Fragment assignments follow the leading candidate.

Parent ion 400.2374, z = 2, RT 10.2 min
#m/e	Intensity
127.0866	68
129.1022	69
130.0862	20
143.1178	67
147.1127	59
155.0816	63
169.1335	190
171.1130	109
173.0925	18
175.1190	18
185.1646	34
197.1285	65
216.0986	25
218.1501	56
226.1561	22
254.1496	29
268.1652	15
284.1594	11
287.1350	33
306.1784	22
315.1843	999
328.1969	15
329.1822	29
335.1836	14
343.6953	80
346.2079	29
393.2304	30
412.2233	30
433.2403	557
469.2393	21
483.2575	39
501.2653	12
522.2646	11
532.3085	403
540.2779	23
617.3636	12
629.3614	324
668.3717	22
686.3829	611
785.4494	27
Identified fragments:
- 147.1127: y1+ +K
- 218.1501: y2+ +A
- 346.2079: y3+ +Q
- 433.2403: y4+ +S
- 532.3085: y5+ +V
- 629.3614: y6+ +P
- 315.1843: y6++
- 686.3829: y7+ +G
- 343.6953: y7++
- 171.1130: b2+ +LG
- 268.1652: b3+ +P
- 129.1022: y1-H2O+
- 130.0862: y1-NH3+
- 328.1969: y3-H2O+
- 329.1822: y3-NH3+
- 306.1784: y6-H2O++
- 668.3717: y7-H2O+
- 335.1836: y7-NH3++
- 143.1178: a2+
- 127.0866: int. GP-CO
- 155.0816: int. GP
- 169.1335: int. PV-CO
- 197.1285: int. PV
- 216.0986: int. SQ
- 254.1496: int. GPV
- 284.1594: int. PVS
- 287.1350: int. SQA
- 483.2575: int. PVSQA
Rank 1: LGPVSQAK, 0.99
Mods: none
Formula: C35H62N10O11
Theoretical neutral mass: 798.4600 Da
Error: +0.4 ppm
Source protein: alpha-L-fucosidase (Amuc_0392, B2UNB9)
Protein positions: 562-569
Species: Akkermansia muciniphila
Observed mass: 798.460 Da

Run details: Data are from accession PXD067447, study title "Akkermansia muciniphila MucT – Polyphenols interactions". organism=Akkermansia muciniphila ATCC BAA-835. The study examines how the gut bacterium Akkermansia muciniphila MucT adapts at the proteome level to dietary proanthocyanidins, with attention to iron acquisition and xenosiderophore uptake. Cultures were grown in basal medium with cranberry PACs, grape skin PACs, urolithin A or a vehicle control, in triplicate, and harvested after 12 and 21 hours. The sample: strain: MucT (ATCC BAA-835); material: cells; medium: basal medium; treatment: vehicle control; time: 21 h. The digesting enzyme was trypsin. Instrument: Orbitrap Exploris 480 (fragmentation by HCD).